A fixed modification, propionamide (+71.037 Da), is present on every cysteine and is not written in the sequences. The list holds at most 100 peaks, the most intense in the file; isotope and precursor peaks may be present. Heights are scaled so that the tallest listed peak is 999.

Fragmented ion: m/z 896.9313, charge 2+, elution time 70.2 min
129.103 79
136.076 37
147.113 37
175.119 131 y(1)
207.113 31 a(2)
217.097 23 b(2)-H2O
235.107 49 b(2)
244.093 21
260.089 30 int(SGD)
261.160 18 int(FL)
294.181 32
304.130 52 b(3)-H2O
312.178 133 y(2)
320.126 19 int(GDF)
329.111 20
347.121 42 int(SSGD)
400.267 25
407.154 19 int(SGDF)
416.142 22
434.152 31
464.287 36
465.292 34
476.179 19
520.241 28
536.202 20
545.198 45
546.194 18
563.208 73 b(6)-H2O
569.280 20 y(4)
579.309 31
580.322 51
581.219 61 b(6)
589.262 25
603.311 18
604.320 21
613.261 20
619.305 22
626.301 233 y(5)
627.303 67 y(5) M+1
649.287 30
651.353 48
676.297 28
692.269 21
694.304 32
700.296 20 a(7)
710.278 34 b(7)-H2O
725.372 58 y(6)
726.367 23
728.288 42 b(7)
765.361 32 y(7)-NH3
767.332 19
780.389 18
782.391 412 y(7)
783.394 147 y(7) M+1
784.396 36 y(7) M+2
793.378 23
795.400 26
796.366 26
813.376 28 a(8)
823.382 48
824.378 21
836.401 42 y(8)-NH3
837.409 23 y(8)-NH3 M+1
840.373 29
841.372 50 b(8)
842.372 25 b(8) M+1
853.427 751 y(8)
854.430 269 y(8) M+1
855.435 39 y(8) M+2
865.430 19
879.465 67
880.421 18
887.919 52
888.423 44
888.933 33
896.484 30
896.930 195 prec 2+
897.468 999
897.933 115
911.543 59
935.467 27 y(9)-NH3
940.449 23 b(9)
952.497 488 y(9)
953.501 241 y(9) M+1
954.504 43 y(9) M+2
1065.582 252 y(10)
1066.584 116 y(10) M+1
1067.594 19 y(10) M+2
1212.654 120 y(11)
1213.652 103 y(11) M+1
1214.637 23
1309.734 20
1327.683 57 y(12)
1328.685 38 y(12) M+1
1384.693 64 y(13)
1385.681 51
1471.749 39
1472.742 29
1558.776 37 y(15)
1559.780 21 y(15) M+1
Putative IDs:
  FSSSGDFLVAGVGQEHR 99%
Mods: none; Chemical formula: C78H117N23O26; Calculated monoisotopic mass: 1791.8540 Da; Error: -3.3 ppm; Matched intensity: 64%; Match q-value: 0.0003; Protein match: U3 small nucleolar RNA-interacting protein 2 (RRP9, O43818); Protein's organism: Homo sapiens; Precursor neutral mass: 1791.848 Da; Order taken from the database: F1-S2, Q14-E15

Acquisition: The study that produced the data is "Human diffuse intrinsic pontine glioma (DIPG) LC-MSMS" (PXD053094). The sample was taken from Homo sapiens. Sample conditions: material: anti-Flag immunoprecipitate from whole-cell lysate; extract: Flag affinity pull-down, SDS-PAGE gel bands. The protein sample was treated with trypsin for digestion. Which instrument and fragmentation? Q Exactive HF and HCD.